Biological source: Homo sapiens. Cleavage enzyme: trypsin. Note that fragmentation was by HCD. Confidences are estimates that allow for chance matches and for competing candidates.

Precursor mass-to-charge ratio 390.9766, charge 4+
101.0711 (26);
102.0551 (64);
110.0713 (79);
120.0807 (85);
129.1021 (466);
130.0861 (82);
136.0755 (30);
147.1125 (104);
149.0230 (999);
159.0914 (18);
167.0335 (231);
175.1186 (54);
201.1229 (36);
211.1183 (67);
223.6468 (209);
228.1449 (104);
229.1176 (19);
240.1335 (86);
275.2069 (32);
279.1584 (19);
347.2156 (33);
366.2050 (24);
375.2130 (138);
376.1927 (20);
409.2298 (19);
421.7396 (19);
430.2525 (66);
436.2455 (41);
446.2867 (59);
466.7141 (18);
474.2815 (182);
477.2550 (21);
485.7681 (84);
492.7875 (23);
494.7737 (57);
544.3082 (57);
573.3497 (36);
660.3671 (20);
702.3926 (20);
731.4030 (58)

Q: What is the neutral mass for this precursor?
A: 1559.877 Da; that is (m/z − 1.00728) times 4.

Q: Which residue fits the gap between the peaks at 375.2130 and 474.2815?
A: That is a gap of 99.0685, so it matches valine (V) (residue mass 99.0684).

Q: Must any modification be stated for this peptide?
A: No, nothing to report.

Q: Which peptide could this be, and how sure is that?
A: ARFVVEKAEQQKK
Reliability: very high, 99%
Lower-ranked matches: none found

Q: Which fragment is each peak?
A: 147.1125 is y_1, 275.2069 is y_2, 660.3671 is y_5, 731.4030 is y_6, 366.2050 is y_6 2+, 430.2525 is y_7 2+, 494.7737 is y_8 2+, 544.3082 is y_9 2+, 228.1449 is b_2, 375.2130 is b_3, 474.2815 is b_4, 573.3497 is b_5, 702.3926 is b_6, 129.1021 is y_1-H2O, 130.0861 is y_1-NH3, 421.7396 is y_7-NH3 2+, 485.7681 is y_8-H2O 2+, 211.1183 is b_2-NH3, 347.2156 is a_3, 446.2867 is a_4, 101.0711 is immonium Q, 102.0551 is immonium E, 120.0807 is immonium F

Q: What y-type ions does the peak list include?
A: y1, y2, y5, y6, y7, y8 and y9.

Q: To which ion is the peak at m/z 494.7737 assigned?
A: m/z 494.7737 is due to y_8 2+, that is, the last 8 residues (EKAEQQKK), charge 2+.

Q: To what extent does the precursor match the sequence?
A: Calc. m/z 390.9769, error -0.7 ppm.

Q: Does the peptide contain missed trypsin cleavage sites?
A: The chain stayed uncut after R2, K7 and K12, which makes 3.